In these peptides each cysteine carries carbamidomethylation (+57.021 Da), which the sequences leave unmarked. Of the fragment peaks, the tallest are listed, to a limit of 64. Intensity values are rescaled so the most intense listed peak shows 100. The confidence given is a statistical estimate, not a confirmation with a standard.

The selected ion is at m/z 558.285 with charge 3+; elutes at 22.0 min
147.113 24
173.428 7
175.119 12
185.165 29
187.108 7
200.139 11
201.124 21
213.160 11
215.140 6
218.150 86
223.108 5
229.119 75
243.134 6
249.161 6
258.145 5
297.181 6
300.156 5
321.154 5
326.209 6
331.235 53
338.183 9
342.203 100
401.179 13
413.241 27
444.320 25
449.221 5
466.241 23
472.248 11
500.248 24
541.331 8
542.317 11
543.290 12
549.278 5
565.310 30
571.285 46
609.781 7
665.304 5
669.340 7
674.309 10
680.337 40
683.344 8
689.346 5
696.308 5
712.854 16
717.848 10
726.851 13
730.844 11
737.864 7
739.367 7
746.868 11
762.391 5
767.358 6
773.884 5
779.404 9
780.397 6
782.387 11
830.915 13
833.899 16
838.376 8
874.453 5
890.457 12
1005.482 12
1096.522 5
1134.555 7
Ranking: {"IVIENDN[+0.9840]GKDNALEK": 0.60, "IVIEN[+0.9840]DNGKDNALEK": 0.15}
The peaks do not settle the modification site.
Neutral mass: 1671.833 Da
Matched peaks, assuming the first: y1 147.113, y6 689.346, y8 874.453, y11(2+) 609.781, y12(2+) 674.309, y13(2+) 730.844, b2 213.160, y2-H2O 258.145, y12-H2O(2+) 665.304, a2 185.165

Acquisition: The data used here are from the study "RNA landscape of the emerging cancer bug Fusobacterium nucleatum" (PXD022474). The biological material was derived from Fusobacterium nucleatum subsp. nucleatum ATCC 23726. Proteins alkylated, acetone precipitated and trypsin digested; peptides desalted and analysed by nano LC-MS/MS on an Orbitrap Fusion with PicoView ion source. Experimental condition: strain: ATCC 23726. Digestion enzyme: trypsin. For these measurements the instrument was Orbitrap Fusion and fragmentation was done by HCD.